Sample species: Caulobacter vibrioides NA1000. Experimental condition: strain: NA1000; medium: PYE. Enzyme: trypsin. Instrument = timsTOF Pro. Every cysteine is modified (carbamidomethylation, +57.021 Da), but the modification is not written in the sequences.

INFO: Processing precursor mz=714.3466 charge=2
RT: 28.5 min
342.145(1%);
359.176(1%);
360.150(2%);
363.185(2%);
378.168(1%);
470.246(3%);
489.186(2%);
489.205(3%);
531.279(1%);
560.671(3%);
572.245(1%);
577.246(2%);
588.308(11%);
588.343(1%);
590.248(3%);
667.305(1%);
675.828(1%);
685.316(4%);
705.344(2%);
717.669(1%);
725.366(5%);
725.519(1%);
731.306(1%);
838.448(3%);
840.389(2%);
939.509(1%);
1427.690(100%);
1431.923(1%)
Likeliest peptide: [-17.0265]-QTFETLHGAEGVR
Reliability: almost certain
Modified residues: cyclisation to pyroglutamate on the N-terminus
Chemical formula: C62H94N18O21
Calculated monoisotopic mass: 1426.6841 Da
Precursor mass error: -3.8 ppm
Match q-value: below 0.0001
Residues the ladder does not order: Q1-F3, A9-R13
Peak identities:
342.145(1%) (b3-H2O);
359.176(1%) (unassigned);
360.150(2%) (b3);
363.185(2%) (y7(2+));
378.168(1%) (unassigned);
470.246(3%) (y9(2+));
489.186(2%) (unassigned);
489.205(3%) (b4);
531.279(1%) (y5);
560.671(3%) (unassigned);
572.245(1%) (b5-H2O);
577.246(2%) (unassigned);
588.308(11%) (y6);
588.343(1%) (unassigned);
590.248(3%) (b5);
667.305(1%) (unassigned);
675.828(1%) (unassigned);
685.316(4%) (b6-H2O);
705.344(2%) (prec-H2O(2+));
717.669(1%) (unassigned);
725.366(5%) (y7);
725.519(1%) (unassigned);
731.306(1%) (unassigned);
838.448(3%) (y8);
840.389(2%) (b7);
939.509(1%) (y9);
1427.690(100%) (prec);
1431.923(1%) (unassigned)